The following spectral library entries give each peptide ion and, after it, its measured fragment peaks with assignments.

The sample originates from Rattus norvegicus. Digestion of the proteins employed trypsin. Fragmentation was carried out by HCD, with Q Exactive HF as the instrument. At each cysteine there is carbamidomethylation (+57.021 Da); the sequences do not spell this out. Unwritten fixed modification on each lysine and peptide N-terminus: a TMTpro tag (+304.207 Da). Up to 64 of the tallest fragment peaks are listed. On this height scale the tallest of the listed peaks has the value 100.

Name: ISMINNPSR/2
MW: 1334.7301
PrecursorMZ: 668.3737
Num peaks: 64
120.081 9
136.076 7
158.093 20 y1-NH3
175.119 100 y1
185.092 8
219.080 7
230.170 35
233.180 12
245.125 8 y2-NH3
255.145 6
261.124 7
262.151 9 y2
271.177 12
273.119 6
288.203 7
299.172 8
304.025 16
305.214 47 cleaved tag
323.172 6
323.225 7
324.167 8
342.177 42 y3-NH3
359.204 26 y3
374.208 7
390.304 40 a1
394.245 6
418.299 55 b1
437.251 7
451.320 12
456.220 23 y4-NH3
473.247 12 y4
480.257 11
497.283 12
500.210 6
505.331 23 b2
570.264 10 y5-NH3
587.290 9 y5
636.371 22 b3
661.404 55
676.358 10
700.374 8 y6
749.457 10 b4
799.443 7
831.414 7 y7
863.499 9 b5
918.445 22 y8
918.513 20
935.513 11
1106.576 8
1157.583 9
1157.647 11
1159.652 6
1160.653 6
1161.599 8
1161.661 8
1162.594 9
1162.661 14
1163.594 11
1174.599 23
1175.599 50
1178.610 39
1179.614 46
1180.617 62
1180.679 8
Confidence: 99%

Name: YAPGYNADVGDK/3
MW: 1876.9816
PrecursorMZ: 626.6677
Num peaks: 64
120.081 15
136.076 82 Y immonium
141.066 3
155.081 10 internal-PG
158.092 5 internal-NA-CO
169.061 5
175.119 8
186.087 12 internal-NA
187.108 9
227.102 3
230.170 15
233.180 6
242.077 2
274.690 4
278.113 8 internal-YN
284.087 3
290.150 6
298.139 4
301.114 5 internal-NAD
304.022 2
304.129 3
305.214 22 cleaved tag
318.144 5 internal-PGY
323.225 5
349.150 2 internal-YNA
375.167 2
387.166 3
388.287 8
414.238 2
432.187 14 internal-PGYN
433.273 2
440.282 16 a1
448.749 4
450.315 3
451.319 43 y1
457.754 5
458.202 2
467.275 4
468.277 67 b1
503.225 6 internal-PGYNA
511.320 10 a2
521.270 3
529.304 5
538.312 6
539.314 100 b2
548.372 13
558.313 2
566.347 12 y2
570.802 6
601.224 6
606.320 2
618.251 8 internal-PGYNAD
622.366 2
623.368 47 y3
636.367 3 b3
665.393 2 a4
692.386 3
693.389 58 b4
722.437 8 y4
827.470 2
828.457 11 a5
837.463 4 y5
856.452 15 b5
1156.557 3 b8
Confidence: 99%